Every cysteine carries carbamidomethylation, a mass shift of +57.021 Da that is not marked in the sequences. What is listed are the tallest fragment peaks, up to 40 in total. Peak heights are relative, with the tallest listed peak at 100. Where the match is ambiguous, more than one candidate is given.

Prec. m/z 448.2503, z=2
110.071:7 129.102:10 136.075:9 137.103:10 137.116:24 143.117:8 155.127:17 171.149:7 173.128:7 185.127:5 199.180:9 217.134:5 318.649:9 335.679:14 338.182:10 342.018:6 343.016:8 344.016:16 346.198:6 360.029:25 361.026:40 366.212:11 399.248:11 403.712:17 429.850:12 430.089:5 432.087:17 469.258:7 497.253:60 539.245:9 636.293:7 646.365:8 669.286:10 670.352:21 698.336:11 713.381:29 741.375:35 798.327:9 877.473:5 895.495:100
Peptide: R(+10.01)QAMPFK(+8.01)
Confidence in the match: 90%
Mods: a heavy SILAC label on R1 and a heavy SILAC label on K7
Monoisotopic mass: 894.4865 Da
Precursor error: -0.5 ppm
Bonds covered: 3 of 6
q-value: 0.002
Source protein: Large ribosomal subunit protein eL14 (RPL14, P50914)
Species: Homo sapiens
Observed mass: 894.486 Da
Peak identities: y1 = 155.127 | y3 = 399.248 | b3 = 366.212 | b4 = 497.253 | b6 = 741.375 | y1-H2O = 137.116 | a4 = 469.258 | a6 = 713.381 | prec = 895.495

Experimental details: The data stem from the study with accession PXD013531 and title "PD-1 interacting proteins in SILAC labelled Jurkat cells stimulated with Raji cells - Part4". organism=Homo sapiens. The sample: strain: Jurkat T cells with heavy-labelled Raji B cells; material: PD-1-OST affinity-purified complexes from cell lysate; extract: Strep-Tactin affinity purification. The protease used was trypsin. The spectra were recorded on Orbitrap Fusion Lumos. Fragment m/z values are singly charged equivalents where a charge could be assigned, and as recorded otherwise.